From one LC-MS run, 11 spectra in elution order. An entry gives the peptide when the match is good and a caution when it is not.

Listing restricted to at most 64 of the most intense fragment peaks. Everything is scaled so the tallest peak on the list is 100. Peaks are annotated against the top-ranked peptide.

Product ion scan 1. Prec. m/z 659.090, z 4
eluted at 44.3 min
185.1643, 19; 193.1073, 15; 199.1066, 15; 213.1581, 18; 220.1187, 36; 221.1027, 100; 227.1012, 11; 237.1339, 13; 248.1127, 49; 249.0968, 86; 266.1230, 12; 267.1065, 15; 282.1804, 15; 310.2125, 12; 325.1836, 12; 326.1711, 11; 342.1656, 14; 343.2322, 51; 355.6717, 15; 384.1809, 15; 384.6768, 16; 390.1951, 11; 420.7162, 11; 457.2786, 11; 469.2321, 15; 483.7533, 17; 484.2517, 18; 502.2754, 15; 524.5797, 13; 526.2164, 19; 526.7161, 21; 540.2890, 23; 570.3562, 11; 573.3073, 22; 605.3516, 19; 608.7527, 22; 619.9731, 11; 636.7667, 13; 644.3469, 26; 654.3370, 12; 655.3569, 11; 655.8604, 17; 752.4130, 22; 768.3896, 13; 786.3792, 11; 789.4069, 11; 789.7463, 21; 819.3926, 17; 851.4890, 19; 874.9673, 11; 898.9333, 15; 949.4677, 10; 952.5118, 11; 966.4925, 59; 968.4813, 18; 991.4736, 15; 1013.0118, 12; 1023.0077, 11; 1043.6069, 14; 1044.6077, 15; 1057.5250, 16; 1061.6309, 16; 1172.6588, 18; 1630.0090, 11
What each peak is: 343.2322 [y3+ +PVK], 457.2786 [y4+ +N], 570.3562 [y5+ +L], 1043.6069 [y10+], 1172.6588 [y11+ +E], 655.3569 [y12++ +H], 952.5118 [y18++], 789.4069 [y22+++], 266.1230 [b2+ +QH], 248.1127 [b2-H2O+], 249.0968 [b2-NH3+], 355.6717 [b6-H2O++], 384.1809 [b7-H2O++], 384.6768 [b7-NH3++], 469.2321 [b9-H2O++], 654.3370 [precursor-NH3++++], 325.1836 [int LNP], 326.1711 [int PEV], 655.8604 [y12++ 13C], 789.7463 [y22+++ 13C], 1044.6077 [y10+ 13C]
ID: QHPEVHGVAMVHHETTTGLLNPVK selected as M+2
Estimated probability: 90%
Theoretical neutral mass: 2630.3387 Da
Cleavages seen: 8 of 23
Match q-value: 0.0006

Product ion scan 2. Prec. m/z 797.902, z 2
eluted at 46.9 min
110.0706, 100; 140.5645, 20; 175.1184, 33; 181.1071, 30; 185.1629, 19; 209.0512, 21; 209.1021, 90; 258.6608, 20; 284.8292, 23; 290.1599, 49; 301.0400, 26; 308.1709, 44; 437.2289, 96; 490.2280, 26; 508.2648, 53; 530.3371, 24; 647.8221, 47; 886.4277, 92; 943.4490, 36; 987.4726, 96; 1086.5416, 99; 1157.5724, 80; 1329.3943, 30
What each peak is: 175.1184 [y1+ +R], 490.2280 [y4+ +GEE], 886.4277 [y8+], 987.4726 [y9+ +T], 1086.5416 [y10+ +V], 1157.5724 [y11+ +A], 647.8221 [y12++ +H], 437.2289 [b3+ +LWH], 508.2648 [b4+ +A], 181.1071 [int HA-CO], 209.1021 [int HA], 308.1709 [int HAV], 110.0706 [H immonium]
ID: LWHAVTPLGEGEER selected as M+1
Estimated probability: 99%
Theoretical neutral mass: 1592.7947 Da
Cleavages seen: 7 of 13
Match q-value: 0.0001

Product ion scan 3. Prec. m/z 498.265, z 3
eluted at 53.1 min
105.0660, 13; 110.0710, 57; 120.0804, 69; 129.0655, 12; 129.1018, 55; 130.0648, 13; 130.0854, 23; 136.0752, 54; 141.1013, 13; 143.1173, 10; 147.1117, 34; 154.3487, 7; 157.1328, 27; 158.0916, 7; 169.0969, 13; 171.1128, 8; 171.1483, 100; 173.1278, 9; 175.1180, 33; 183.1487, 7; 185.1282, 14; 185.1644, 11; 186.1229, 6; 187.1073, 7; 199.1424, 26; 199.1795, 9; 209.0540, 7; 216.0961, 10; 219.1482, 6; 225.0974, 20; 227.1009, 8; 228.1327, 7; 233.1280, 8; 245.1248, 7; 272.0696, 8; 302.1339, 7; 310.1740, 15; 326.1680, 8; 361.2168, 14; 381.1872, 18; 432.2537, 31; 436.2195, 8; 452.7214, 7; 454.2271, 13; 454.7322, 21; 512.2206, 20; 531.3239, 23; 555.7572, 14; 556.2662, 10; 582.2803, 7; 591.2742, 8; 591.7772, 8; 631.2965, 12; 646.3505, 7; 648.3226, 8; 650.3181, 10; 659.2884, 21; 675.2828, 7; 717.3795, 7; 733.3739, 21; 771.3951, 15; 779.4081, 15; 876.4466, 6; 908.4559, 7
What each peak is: 147.1117 [y1+ +K], 310.1740 [y2+ +Y], 454.2271 [y4+ +GS], 771.3951 [y7+ +GFI], 908.4559 [y8+ +H], 454.7322 [y8++], 555.7572 [y10++ +N[+0.9840]S], 591.2742 [y11++ +A], 199.1424 [b2+ +VV], 129.1018 [y1-H2O+], 130.0854 [y1-NH3+], 436.2195 [y4-H2O+], 582.2803 [y11-H2O++], 171.1483 [a2+], 143.1173 [int IG-CO], 157.1328 [int LA-CO], 171.1128 [int IG], 185.1282 [int LA], 225.0974 [int SH], 110.0710 [H immonium], 120.0804 [F immonium], 136.0752 [Y immonium], 591.7772 [y11++ 13C]
ID: VVLAN[+0.9840]SHGFIGSYK
Estimated probability: 95%
Theoretical neutral mass: 1491.7722 Da
Cleavages seen: 8 of 13
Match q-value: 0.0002

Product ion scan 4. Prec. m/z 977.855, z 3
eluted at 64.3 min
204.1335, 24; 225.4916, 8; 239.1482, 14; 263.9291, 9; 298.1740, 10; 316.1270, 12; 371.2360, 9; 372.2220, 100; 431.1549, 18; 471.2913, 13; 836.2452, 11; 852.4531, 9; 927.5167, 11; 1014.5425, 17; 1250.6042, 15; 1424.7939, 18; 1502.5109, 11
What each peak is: 204.1335 [y2+ +GK], 372.2220 [y4+ +PA], 471.2913 [y5+ +V], 927.5167 [y9+], 1014.5425 [y10+ +S], 1424.7939 [y14+], 316.1270 [b2+ +WE], 431.1549 [b3+ +D], 1250.6042 [b10+], 298.1740 [int PVT]
ID: WEDIKQEHAIQKPVTLSVIEDVPAGK selected as M+1
Estimated probability: 90%
Theoretical neutral mass: 2929.5549 Da
Cleavages seen: 9 of 25
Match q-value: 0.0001

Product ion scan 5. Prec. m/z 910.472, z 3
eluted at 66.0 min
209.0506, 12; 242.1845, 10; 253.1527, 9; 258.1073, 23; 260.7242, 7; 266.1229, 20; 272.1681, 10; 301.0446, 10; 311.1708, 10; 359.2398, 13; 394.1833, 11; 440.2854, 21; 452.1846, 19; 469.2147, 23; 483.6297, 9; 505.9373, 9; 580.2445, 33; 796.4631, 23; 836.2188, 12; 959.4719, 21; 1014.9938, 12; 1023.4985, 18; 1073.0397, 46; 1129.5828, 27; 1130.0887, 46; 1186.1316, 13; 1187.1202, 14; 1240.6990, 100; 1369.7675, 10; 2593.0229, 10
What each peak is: 359.2398 [y3+ +ALR], 959.4719 [y18++], 1023.4985 [y19++ +Q], 1073.0397 [y20++ +V], 1129.5828 [y21++ +I], 1186.1316 [y22++ +L], 258.1073 [b3+ +EGA], 1014.9938 [y19-NH3++], 1130.0887 [y21++ 13C]
ID: EGAVLIVQGGC[+57.0215]IESTGRPSQTVEALR selected as M+2
Estimated probability: 90%
Theoretical neutral mass: 2726.4021 Da
Cleavages seen: 7 of 25
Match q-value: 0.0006

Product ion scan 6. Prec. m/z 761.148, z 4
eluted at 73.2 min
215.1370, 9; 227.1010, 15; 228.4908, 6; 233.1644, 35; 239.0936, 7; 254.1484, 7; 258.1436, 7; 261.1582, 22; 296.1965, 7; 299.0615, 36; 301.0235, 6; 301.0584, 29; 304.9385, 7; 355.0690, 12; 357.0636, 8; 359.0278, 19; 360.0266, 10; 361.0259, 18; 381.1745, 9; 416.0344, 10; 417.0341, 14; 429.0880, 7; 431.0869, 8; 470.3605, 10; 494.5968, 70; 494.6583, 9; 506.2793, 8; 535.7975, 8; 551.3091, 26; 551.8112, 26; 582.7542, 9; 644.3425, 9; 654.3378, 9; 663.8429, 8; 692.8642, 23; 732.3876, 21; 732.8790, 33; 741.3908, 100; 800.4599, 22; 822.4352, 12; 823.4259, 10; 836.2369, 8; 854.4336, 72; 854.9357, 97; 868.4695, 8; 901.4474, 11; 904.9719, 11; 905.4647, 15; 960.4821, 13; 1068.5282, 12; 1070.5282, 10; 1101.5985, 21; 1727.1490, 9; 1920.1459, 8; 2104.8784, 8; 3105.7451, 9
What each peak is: 1101.5985 [y11+], 551.3091 [y11++], 644.3425 [y13++ +AD], 692.8642 [y14++ +P], 741.3908 [y15++ +P], 494.5968 [y15+++], 854.4336 [y17++ +PE], 904.9719 [y18++ +T], 261.1582 [b2+ +FL], 732.3876 [y15-H2O++], 732.8790 [y15-NH3++], 233.1644 [a2+], 215.1370 [int LT], 227.1010 [int PE], 381.1745 [int PPAD], 551.8112 [y11++ 13C], 854.9357 [y17++ 13C]
ID: FLADGLTGLTELTPEPPADGSSASGKPVRR selected as M+2
Estimated probability: 60%

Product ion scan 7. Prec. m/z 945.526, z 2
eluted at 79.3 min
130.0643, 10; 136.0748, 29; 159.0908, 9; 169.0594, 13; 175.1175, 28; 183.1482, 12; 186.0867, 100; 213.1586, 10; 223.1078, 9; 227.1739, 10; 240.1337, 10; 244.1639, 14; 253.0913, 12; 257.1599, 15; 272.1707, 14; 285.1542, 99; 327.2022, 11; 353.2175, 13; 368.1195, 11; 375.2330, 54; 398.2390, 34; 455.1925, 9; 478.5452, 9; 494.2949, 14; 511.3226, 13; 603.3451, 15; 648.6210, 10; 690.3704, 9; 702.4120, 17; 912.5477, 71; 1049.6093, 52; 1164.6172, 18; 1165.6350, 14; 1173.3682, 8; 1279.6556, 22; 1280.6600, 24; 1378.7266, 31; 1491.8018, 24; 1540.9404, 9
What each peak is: 175.1175 [y1+ +R], 375.2330 [y3+ +SL], 603.3451 [y5+ +LD], 702.4120 [y6+ +V], 912.5477 [y8+ +PL], 1049.6093 [y9+ +H], 1279.6556 [y11+ +DD], 1378.7266 [y12+ +V], 1491.8018 [y13+ +L], 186.0867 [b2+ +AN], 285.1542 [b3+ +V], 398.2390 [b4+ +L], 511.3226 [b5+ +L], 169.0594 [b2-NH3+], 494.2949 [b5-NH3+], 257.1599 [a3+], 213.1586 [int VL], 227.1739 [int LL], 253.0913 [int DH], 327.2022 [int NVL], 368.1195 [int DDH], 1280.6600 [y11+ 13C]
ID: ANVLLVDDHPLVLDSLR selected as M+1
Estimated probability: 99%
Theoretical neutral mass: 1888.0418 Da
Cleavages seen: 11 of 16
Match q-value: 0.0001

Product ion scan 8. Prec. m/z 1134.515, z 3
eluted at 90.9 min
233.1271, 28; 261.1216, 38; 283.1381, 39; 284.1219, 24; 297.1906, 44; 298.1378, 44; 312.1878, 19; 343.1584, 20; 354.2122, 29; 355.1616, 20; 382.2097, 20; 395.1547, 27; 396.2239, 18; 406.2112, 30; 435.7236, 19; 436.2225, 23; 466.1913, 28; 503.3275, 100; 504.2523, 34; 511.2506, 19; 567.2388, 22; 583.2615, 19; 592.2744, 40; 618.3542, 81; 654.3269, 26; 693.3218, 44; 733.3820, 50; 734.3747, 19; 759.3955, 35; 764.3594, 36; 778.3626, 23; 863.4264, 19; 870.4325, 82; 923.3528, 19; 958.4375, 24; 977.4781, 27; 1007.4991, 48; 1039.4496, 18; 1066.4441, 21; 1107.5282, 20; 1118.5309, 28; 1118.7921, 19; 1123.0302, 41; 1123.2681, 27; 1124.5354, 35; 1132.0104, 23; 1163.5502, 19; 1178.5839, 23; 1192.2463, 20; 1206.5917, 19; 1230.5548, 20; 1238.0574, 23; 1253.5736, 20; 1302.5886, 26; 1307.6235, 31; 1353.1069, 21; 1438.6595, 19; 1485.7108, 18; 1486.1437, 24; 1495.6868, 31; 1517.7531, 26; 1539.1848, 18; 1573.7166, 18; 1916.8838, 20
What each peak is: 406.2112 [y3+ +C[+57.0215]VK], 592.2744 [y5+ +GE], 693.3218 [y6+ +T], 764.3594 [y7+ +A], 863.4264 [y8+ +V], 977.4781 [y9+ +N], 1124.5354 [y10+ +F], 1438.6595 [y12+ +WQ], 1495.6868 [y13+ +G], 958.4375 [y16++ +PWH], 1238.0574 [y22++], 1302.5886 [y23++ +E], 382.2097 [b5+], 511.2506 [b6+ +E], 778.3626 [b9-H2O+], 354.2122 [a5+], 343.1584 [int VEGG]
ID: GGPLGEGEVEGGVVSC[+57.0215]PWHGWQFNVATGEC[+57.0215]VK selected as M+2
Estimated probability: 90%
Theoretical neutral mass: 3398.5448 Da
Cleavages seen: 14 of 31
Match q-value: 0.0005

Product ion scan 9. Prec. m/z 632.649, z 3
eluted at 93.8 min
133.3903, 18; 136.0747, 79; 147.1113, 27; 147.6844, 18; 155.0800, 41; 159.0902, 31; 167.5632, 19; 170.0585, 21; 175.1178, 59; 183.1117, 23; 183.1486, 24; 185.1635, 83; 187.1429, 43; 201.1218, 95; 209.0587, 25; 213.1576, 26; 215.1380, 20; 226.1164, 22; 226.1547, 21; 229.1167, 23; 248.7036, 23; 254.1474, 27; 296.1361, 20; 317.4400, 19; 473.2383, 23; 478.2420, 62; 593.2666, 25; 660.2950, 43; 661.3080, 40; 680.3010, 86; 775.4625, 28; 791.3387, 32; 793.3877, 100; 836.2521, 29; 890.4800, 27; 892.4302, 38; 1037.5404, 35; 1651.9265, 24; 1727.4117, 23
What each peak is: 175.1178 [y1+ +R], 478.2420 [y4+ +MTA], 593.2666 [y5+ +D], 680.3010 [y6+ +S], 793.3877 [y7+ +L], 213.1576 [b2+ +VI], 185.1635 [a2+], 254.1474 [int PGV], 136.0747 [Y immonium]
ID: VIPGVAGYDMVLSDMTAR selected as M+1
Estimated probability: 90%
Theoretical neutral mass: 1893.9329 Da
Cleavages seen: 6 of 17
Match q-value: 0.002

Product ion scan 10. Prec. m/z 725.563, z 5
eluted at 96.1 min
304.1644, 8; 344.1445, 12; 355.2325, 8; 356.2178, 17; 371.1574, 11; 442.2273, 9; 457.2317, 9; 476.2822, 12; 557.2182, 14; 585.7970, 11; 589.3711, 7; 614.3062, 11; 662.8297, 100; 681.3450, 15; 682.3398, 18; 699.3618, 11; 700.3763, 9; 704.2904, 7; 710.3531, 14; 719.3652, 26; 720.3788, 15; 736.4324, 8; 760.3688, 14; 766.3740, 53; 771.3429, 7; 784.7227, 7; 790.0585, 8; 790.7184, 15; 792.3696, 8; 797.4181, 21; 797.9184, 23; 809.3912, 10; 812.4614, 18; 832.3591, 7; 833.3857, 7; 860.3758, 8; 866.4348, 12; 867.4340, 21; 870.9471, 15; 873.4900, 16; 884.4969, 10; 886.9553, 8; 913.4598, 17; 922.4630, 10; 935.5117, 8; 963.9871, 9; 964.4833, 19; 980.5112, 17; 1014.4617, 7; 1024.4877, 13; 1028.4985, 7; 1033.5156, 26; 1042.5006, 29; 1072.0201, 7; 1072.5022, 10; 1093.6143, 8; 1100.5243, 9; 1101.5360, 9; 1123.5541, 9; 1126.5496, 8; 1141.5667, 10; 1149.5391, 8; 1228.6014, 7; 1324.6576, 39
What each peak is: 476.2822 [y4+], 589.3711 [y5+ +L], 736.4324 [y6+ +F], 873.4900 [y7+ +H], 1033.5156 [y8+ +C[+57.0215]], 585.7970 [y9++ +H], 614.3062 [y10++ +G], 1324.6576 [y11+ +P], 662.8297 [y11++], 442.2273 [y11+++], 719.3652 [y12++ +L], 797.4181 [y14++ +GV], 870.9471 [y15++ +F], 963.9871 [y17++ +GE], 1028.4985 [y18++ +E], 1072.0201 [y19++ +S], 1100.5243 [y20++ +G], 766.3740 [y21+++ +P], 790.0585 [y22+++ +A], 355.2325 [b3+ +QLL], 699.3618 [b6+ +SQE], 913.4598 [b8+ +VD], 1042.5006 [b9+ +E], 1141.5667 [b10+ +V], 681.3450 [b6-H2O+], 682.3398 [b6-NH3+], 1024.4877 [b9-H2O+], 1123.5541 [b10-H2O+], 304.1644 [int FGV], 344.1445 [int EVD], 371.1574 [int PGSE], 557.2182 [int PGSEGE], 797.9184 [y14++ 13C], 964.4833 [y17++ 13C]
ID: QLLSQEVDEVIAPGSEGEFGVLPGHC[+57.0215]HFLSTLR selected as M+2
Estimated probability: 99%
Theoretical neutral mass: 3620.7933 Da
Cleavages seen: 22 of 32
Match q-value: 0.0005

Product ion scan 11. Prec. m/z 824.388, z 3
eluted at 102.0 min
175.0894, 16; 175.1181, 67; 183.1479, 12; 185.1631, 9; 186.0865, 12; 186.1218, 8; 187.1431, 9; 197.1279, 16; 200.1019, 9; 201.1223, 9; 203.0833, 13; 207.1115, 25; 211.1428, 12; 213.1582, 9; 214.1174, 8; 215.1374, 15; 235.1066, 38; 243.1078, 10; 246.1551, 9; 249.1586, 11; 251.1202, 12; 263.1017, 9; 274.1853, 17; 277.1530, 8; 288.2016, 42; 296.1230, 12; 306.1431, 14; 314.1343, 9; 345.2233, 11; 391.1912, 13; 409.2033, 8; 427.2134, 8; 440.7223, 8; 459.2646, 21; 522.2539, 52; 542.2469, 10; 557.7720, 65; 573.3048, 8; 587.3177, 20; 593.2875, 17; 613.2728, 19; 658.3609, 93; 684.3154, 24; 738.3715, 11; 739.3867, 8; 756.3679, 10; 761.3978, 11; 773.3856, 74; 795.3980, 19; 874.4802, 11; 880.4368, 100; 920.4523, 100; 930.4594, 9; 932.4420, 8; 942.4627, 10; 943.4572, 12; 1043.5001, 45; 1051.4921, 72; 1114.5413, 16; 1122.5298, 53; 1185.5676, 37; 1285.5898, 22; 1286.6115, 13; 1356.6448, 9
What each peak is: 175.1181 [y1+ +R], 274.1853 [y2+ +V], 345.2233 [y3+ +A], 459.2646 [y4+ +N], 587.3177 [y5+ +Q], 658.3609 [y6+ +A], 773.3856 [y7+ +D], 920.4523 [y8+ +F], 1051.4921 [y9+ +M], 1122.5298 [y10+ +A], 1285.5898 [y11+ +Y], 613.2728 [b6+], 684.3154 [b7+ +A], 880.4368 [b9+ +PV], 1043.5001 [b10+ +Y], 1114.5413 [b11+ +A], 1185.5676 [b12+ +A], 175.0894 [int AM-CO], 186.0865 [int NA], 187.1431 [int TI-CO], 197.1279 [int PV], 200.1019 [int AQ], 203.0833 [int AM], 207.1115 [int YA-CO], 215.1374 [int TI], 235.1066 [int YA], 243.1078 [int QN], 263.1017 [int FD], 296.1230 [int PDT-H2O], 306.1431 [int YAA], 314.1343 [int PDT], 427.2134 [int PDTI]
ID: APDTIDAPVYAAYAMFDAQNAVR selected as M+1
Estimated probability: 98%
Theoretical neutral mass: 2469.1635 Da
Cleavages seen: 16 of 22
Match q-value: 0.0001

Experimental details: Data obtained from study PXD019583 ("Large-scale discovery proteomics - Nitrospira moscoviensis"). The sample analysed here came from Nitrospira moscoviensis. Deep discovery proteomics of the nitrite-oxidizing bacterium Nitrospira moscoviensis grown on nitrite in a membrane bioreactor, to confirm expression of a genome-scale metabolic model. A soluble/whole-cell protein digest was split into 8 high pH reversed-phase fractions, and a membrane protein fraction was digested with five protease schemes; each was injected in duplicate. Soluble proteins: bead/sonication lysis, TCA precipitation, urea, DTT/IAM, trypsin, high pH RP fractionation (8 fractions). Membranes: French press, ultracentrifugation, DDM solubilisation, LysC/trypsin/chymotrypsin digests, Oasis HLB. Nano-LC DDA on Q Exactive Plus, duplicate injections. Recorded for this sample: run type: fraction series; strain: M-1; genome: NZ_CP011801.1; material: cells; medium: NOB mineral salts medium with nitrite; setting: membrane bioreactor, steady state; extract: soluble protein fraction, high pH reversed-phase fractionated; fraction: high pH fraction 6. Protease for the digest: trypsin.